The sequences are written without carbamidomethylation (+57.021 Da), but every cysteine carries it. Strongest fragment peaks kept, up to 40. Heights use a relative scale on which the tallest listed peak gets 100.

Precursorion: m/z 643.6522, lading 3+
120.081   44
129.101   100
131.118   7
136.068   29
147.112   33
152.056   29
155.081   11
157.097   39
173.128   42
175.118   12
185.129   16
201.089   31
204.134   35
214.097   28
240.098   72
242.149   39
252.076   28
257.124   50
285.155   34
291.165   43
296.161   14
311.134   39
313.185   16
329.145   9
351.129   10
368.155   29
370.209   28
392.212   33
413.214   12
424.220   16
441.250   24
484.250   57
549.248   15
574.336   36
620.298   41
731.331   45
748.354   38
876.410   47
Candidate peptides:
- [Carbamyl]-LQQALAEQQQQNNTSGK	medium, 75%
Observed mass: 1927.935 Da
Peak labels:
* 129.10 = a1
* 147.11 = y1
* 157.10 = b1
* 185.13 = AL internal
* 204.13 = y2
* 257.12 = QQ internal
* 285.16 = b2
* 291.17 = y3
* 311.13 = AEQ-18 internal
* 313.19 = QAL internal
* 329.15 = AEQ internal
* 392.21 = y4
* 413.21 = b3
* 484.25 = b4
* 620.30 = y6
* 731.33 = y7-17
* 748.35 = y7
* 876.41 = y8

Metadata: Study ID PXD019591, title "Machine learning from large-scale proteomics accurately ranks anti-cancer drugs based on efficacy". The sample was sourced from Homo sapiens. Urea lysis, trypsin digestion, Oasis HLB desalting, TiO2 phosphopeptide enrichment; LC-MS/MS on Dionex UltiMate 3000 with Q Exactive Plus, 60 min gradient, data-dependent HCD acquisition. Experimental condition: material: cancer cell line. The peptides come from proteins digested with trypsin. The spectra were recorded on Q Exactive Plus.